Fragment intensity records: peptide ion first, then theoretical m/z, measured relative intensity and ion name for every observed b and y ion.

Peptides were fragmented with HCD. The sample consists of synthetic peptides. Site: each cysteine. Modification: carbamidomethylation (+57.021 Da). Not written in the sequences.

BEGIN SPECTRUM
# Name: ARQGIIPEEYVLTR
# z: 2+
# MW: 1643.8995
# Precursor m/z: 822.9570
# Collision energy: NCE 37
m/e | Height | annotation
---: | ---: | ---:
175.119 | 52 | y1+
228.146 | 27 | b2+
276.167 | 10 | y2+
356.204 | 5 | b3+
389.251 | 8 | y3+
413.226 | 5 | b4+
488.319 | 5 | y4+
497.769 | 10 | b9++
503.764 | 5 | y8++
526.310 | 12 | b5+
579.301 | 5 | b10++
639.394 | 50 | b6+
651.382 | 27 | y5+
780.425 | 22 | y6+
787.438 | 5 | y13++
865.489 | 18 | b8+
909.468 | 5 | y7+
994.532 | 45 | b9+
1006.520 | 100 | y8+
1119.604 | 27 | y9+
1157.595 | 22 | b10+
1232.688 | 5 | y10+
1256.663 | 12 | b11+
1289.710 | 22 | y11+
1369.747 | 5 | b12+
1417.769 | 18 | y12+
1470.795 | 2 | b13+
END SPECTRUM

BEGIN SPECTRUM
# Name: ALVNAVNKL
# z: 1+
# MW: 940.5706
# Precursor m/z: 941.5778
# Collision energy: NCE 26
m/e | Height | annotation
---: | ---: | ---:
260.197 | 9 | y2+
374.240 | 50 | y3+
398.240 | 15 | b4+
469.277 | 100 | b5+
473.308 | 34 | y4+
544.345 | 22 | y5+
568.345 | 68 | b6+
658.388 | 38 | y6+
682.388 | 29 | b7+
757.457 | 19 | y7+
810.483 | 29 | b8+
END SPECTRUM

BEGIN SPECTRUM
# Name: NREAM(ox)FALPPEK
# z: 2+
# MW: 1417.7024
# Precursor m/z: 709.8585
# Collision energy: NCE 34
m/e | Height | annotation
---: | ---: | ---:
147.113 | 12 | y1+
271.151 | 2 | b2+
276.155 | 4 | y2+
373.208 | 29 | y3+
383.171 | 6 | b6++
418.690 | 6 | b7++
470.261 | 100 | y4+
583.345 | 2 | y5+
618.266 | 6 | b5+
765.335 | 8 | b6+
836.372 | 23 | b7+
949.456 | 53 | b8+
END SPECTRUM

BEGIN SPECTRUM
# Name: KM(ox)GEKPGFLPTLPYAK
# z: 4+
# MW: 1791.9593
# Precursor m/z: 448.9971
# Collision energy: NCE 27
m/e | Height | annotation
---: | ---: | ---:
147.113 | 8 | y1+
218.150 | 16 | y2+
239.637 | 41 | y4++
276.138 | 3 | b2+
333.159 | 3 | b3+
381.213 | 15 | y3+
395.229 | 1 | y7++
401.546 | 2 | b11+++
446.223 | 6 | b8++
462.202 | 4 | b4+
478.266 | 100 | y4+
502.765 | 32 | b9++
551.292 | 5 | b10++
590.297 | 3 | b5+
591.350 | 4 | y5+
601.816 | 53 | b11++
658.358 | 6 | b12++
692.398 | 2 | y6+
789.451 | 1 | y7+
1004.523 | 3 | b9+
END SPECTRUM

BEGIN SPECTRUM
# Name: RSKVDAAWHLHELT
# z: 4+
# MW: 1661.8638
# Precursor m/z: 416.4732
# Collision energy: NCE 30
m/e | Height | annotation
---: | ---: | ---:
120.066 | 100 | y1+
233.150 | 19 | y2+
236.156 | 13 | b4++
244.140 | 8 | b2+
293.669 | 27 | b5++
329.188 | 16 | b6++
336.175 | 5 | y8+++
351.186 | 12 | b9+++
364.706 | 8 | b7++
372.235 | 30 | b3+
375.201 | 16 | y6++
434.567 | 96 | b11+++
457.746 | 5 | b8++
468.240 | 40 | y7++
471.304 | 10 | b4+
477.581 | 93 | b12+++
503.759 | 6 | y8++
515.276 | 13 | b13+++
526.275 | 81 | b9++
582.817 | 92 | b10++
586.331 | 16 | b5+
651.347 | 50 | b11++
715.868 | 32 | b12++
728.405 | 14 | b7+
914.484 | 9 | b8+
1164.627 | 6 | b10+
END SPECTRUM

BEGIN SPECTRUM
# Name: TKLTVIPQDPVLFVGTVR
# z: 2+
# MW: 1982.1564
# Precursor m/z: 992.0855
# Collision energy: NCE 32
m/e | Height | annotation
---: | ---: | ---:
175.119 | 3 | y1+
230.150 | 14 | b2+
343.234 | 16 | b3+
432.257 | 4 | y4+
444.282 | 9 | b4+
531.325 | 2 | y5+
543.350 | 29 | b5+
656.434 | 42 | b6+
664.372 | 5 | y12++
678.393 | 4 | y6+
791.477 | 2 | y7+
987.599 | 58 | y9+
996.572 | 3 | b9+
1102.625 | 3 | y10+
1230.684 | 3 | y11+
1327.737 | 100 | y12+
1440.821 | 16 | y13+
1539.889 | 4 | y14+
1640.937 | 3 | y15+
END SPECTRUM

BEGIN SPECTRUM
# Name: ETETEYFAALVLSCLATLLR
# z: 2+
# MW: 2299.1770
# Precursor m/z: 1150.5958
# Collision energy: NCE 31
m/e | Height | annotation
---: | ---: | ---:
175.119 | 28 | y1+
231.098 | 16 | b2+
288.203 | 18 | y2+
360.140 | 11 | b3+
401.287 | 13 | y3+
461.188 | 3 | b4+
502.335 | 31 | y4+
573.372 | 17 | y5+
590.230 | 5 | b5+
686.456 | 12 | y6+
753.294 | 13 | b6+
846.487 | 32 | y7+
900.362 | 4 | b7+
933.519 | 92 | y8+
971.399 | 11 | b8+
1042.436 | 20 | b9+
1046.603 | 100 | y9+
1145.671 | 82 | y10+
1155.520 | 16 | b10+
1258.755 | 56 | y11+
1329.792 | 54 | y12+
1400.829 | 43 | y13+
1547.898 | 29 | y14+
1710.961 | 4 | y15+
END SPECTRUM

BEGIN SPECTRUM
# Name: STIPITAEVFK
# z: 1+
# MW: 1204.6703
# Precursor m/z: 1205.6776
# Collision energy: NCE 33
m/e | Height | annotation
---: | ---: | ---:
147.113 | 6 | y1+
294.181 | 33 | y2+
393.250 | 12 | y3+
399.224 | 12 | b4+
522.292 | 28 | y4+
593.329 | 37 | y5+
613.356 | 8 | b6+
694.377 | 37 | y6+
813.435 | 12 | b8+
904.514 | 100 | y8+
912.504 | 6 | b9+
END SPECTRUM

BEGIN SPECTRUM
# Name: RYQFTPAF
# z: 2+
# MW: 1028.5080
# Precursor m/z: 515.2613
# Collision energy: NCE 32
m/e | Height | annotation
---: | ---: | ---:
166.086 | 50 | y1+
237.123 | 9 | y2+
298.153 | 2 | b4++
320.172 | 4 | b2+
334.176 | 46 | y3+
348.677 | 13 | b5++
432.722 | 1 | b7++
435.224 | 3 | y4+
448.230 | 27 | b3+
595.299 | 30 | b4+
696.346 | 100 | b5+
793.399 | 3 | b6+
864.436 | 47 | b7+
END SPECTRUM

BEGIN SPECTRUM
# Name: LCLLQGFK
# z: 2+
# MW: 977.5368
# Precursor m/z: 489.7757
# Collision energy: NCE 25
m/e | Height | annotation
---: | ---: | ---:
147.113 | 5 | y1+
274.122 | 51 | b2+
294.181 | 2 | y2+
351.203 | 11 | y3+
387.206 | 13 | b3+
433.234 | 20 | y7++
479.261 | 11 | y4+
500.290 | 3 | b4+
592.345 | 30 | y5+
628.349 | 1 | b5+
705.429 | 100 | y6+
832.439 | 1 | b7+
865.460 | 38 | y7+
END SPECTRUM

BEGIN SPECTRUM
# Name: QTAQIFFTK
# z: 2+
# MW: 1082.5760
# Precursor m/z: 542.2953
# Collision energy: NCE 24
m/e | Height | annotation
---: | ---: | ---:
147.113 | 7 | y1+
230.114 | 5 | b2+
248.160 | 10 | y2+
301.151 | 6 | b3+
392.224 | 4 | y6++
395.229 | 11 | y3+
427.742 | 3 | y7++
429.209 | 1 | b4+
478.266 | 1 | y8++
542.297 | 100 | y4+
655.381 | 19 | y5+
783.440 | 8 | y6+
854.477 | 16 | y7+
955.525 | 6 | y8+
END SPECTRUM

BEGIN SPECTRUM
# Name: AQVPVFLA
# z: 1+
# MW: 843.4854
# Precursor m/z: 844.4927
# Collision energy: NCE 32
m/e | Height | annotation
---: | ---: | ---:
200.103 | 96 | b2+
203.139 | 6 | y2+
299.171 | 38 | b3+
350.207 | 32 | y3+
396.224 | 14 | b4+
449.276 | 2 | y4+
495.293 | 9 | b5+
546.329 | 100 | y5+
642.361 | 14 | b6+
645.397 | 12 | y6+
755.445 | 6 | b7+
END SPECTRUM

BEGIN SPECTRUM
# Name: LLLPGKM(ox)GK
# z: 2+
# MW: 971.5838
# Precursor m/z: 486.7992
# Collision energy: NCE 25
m/e | Height | annotation
---: | ---: | ---:
147.113 | 10 | y1+
204.134 | 4 | y2+
227.175 | 76 | b2+
317.173 | 17 | y6++
340.259 | 15 | b3+
351.170 | 1 | y3+
373.715 | 44 | y7++
430.257 | 4 | y8++
536.286 | 4 | y5+
633.339 | 100 | y6+
746.423 | 22 | y7+
769.464 | 4 | b7+
859.507 | 1 | y8+
END SPECTRUM